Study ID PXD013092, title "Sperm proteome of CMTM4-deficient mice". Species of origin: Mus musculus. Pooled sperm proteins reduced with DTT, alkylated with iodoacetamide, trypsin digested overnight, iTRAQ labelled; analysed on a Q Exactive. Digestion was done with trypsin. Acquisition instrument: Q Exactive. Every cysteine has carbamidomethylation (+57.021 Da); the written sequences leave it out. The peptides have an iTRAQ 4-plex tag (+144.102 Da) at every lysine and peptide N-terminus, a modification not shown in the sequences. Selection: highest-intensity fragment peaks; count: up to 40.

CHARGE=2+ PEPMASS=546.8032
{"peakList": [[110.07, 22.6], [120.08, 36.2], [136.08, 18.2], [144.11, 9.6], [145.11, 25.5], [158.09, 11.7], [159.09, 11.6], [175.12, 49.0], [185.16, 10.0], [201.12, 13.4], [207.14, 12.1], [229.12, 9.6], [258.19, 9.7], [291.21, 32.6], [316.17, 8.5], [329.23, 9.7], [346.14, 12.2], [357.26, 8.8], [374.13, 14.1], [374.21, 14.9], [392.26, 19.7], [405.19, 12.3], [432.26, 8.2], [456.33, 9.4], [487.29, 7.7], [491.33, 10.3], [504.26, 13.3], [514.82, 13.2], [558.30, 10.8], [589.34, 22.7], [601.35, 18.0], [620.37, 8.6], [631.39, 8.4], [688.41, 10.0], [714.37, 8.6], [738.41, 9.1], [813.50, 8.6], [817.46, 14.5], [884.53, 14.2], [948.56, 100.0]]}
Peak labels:
m/z 175.12: y1+
m/z 120.08: immonium F
m/z 145.11: tag ion
m/z 589.34: y5+
m/z 817.46: y7+
m/z 504.26: b3+
m/z 405.19: b2+
m/z 158.09: y1-NH3+
m/z 688.41: y6+
m/z 316.17: PFA internal
Best match: MEVPFAVR, 98%
Formula: C47[13C]3H81N12[15N]O12S
Monoisotopic mass: 1091.5919 Da
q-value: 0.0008
Protein match: Glia-derived nexin (Serpine2, Q07235)
Protein positions: 122-129
Neutral mass: 1091.592 Da
Order taken from the database: P4-V7